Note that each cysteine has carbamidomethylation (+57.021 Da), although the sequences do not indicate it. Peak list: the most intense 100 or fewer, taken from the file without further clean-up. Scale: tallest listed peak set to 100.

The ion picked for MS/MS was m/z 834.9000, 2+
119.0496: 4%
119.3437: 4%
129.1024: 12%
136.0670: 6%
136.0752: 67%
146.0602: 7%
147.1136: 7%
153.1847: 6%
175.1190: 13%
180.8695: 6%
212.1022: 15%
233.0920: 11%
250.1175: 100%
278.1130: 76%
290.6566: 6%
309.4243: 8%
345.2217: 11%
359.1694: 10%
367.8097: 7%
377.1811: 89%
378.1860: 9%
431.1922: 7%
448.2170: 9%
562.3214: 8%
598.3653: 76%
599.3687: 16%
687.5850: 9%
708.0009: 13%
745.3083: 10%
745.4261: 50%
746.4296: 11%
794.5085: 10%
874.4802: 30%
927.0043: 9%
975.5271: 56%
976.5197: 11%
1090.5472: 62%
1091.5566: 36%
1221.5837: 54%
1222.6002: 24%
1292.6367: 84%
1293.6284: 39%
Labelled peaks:
y(1) 175.12
y(3) 345.22
y(6) 598.37
y(7) 745.43
y(8) 874.48
y(9) 975.53
y(10) 1090.55
y(11) 1221.58
y(12) 1292.64
b(2) 278.11
b(3) 377.18
b(4) 448.22
b(3)-H2O 359.17
b(4)-NH3 431.19
a(2) 250.12
imm(Y) 136.08
b(3) isotope 378.19
y(6) isotope 599.37
y(7) isotope 746.43
y(10) isotope 1091.56
Call: NYVAMDTEFPGVVAR
Reliability: highly likely, 90%
PTMs: none
Molecular formula: C74H113N19O23S
Intensity explained: 79%
Backbone bonds with an ion: 10 of 14
Order not shown by the fragments: N1-Y2, P10-V12, V13-A14

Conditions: In terms of species, the sample is from Homo sapiens. Fragmentation type: HCD.